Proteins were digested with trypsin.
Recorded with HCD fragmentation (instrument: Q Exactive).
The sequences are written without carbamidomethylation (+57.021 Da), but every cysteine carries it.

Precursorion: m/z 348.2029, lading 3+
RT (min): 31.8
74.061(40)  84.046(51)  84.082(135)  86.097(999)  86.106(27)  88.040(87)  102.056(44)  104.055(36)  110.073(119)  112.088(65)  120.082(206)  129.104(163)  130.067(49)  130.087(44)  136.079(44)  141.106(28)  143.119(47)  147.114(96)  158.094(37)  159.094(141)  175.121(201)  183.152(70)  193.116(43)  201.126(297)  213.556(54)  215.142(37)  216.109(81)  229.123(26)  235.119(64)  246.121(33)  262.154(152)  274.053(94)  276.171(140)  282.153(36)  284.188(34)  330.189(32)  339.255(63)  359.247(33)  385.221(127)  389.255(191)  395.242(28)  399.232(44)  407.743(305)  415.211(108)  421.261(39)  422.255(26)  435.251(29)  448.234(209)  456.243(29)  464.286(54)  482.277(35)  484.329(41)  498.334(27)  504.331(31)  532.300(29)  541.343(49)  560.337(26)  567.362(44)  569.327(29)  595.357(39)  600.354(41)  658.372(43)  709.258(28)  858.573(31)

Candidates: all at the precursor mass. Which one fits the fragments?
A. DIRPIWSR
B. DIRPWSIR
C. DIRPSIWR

A, sequence DIRPIWSR.

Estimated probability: 99%
Annotated peaks:
  86.097 imm. L/I
  407.743 y6²⁺
  201.126 a2
  448.234 y3
  175.121 y1
  262.154 y2
  159.094 imm. W
  385.221 b3
  88.040 a1
  216.109 y3-NH3²⁺
  112.088 imm. R-NH3
  464.286 y7²⁺
  399.232 y6-NH3²⁺
  658.372 y5
  193.116 b3²⁺
  595.357 b5
  158.094 y1-NH3
  482.277 b4
  229.123 b2